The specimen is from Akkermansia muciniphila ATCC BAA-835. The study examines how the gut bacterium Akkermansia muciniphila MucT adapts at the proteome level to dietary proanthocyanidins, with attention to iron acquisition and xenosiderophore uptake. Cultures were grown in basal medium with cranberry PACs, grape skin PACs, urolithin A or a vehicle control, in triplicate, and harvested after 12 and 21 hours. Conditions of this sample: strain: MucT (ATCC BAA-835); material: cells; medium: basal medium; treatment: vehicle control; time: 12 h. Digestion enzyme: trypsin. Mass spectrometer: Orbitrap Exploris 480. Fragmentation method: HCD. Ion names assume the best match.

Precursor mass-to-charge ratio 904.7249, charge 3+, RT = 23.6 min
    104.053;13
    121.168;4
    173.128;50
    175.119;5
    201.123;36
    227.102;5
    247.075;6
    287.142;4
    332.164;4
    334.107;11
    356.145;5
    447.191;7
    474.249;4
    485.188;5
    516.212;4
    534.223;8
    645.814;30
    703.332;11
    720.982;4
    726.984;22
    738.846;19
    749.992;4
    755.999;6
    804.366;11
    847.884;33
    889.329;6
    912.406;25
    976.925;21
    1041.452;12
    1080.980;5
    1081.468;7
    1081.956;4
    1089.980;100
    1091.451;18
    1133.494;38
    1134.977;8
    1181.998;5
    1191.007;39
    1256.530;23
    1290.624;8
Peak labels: y1 175.119; y4 474.249; y13 1290.624; y13 2+ 645.814; y14 2+ 703.332; y15 2+ 738.846; y16 2+ 804.366; y17 2+ 847.884; y18 2+ 912.406; y19 2+ 976.925; y20 2+ 1041.452; y21 2+ 1089.980; y22 2+ 1133.494; y23 2+ 1191.007; y24 2+ 1256.530; b2 201.123; b3 332.164; b4 447.191; b5 534.223; y21-NH3 2+ 1081.468; y23-H2O 2+ 1181.998; b5-H2O 516.212; a2 173.128; internal PE 227.102; internal MD 247.075; internal MDS 334.107; internal PEE 356.145; internal PEEE 485.188; immonium M 104.053
Possible peptides:
  SLMDSPEEESMADGSSSSSAPRPAMR (confidence 0.99)
Molecular formula: C106H174N32O45S3
Error: +2.1 ppm
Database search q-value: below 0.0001
From protein: Uncharacterized protein (Amuc_1910, B2UNK8)
Observed mass: 2711.153 Da
Stretches of unproven order: S1-L2, G14-R22, P23-M25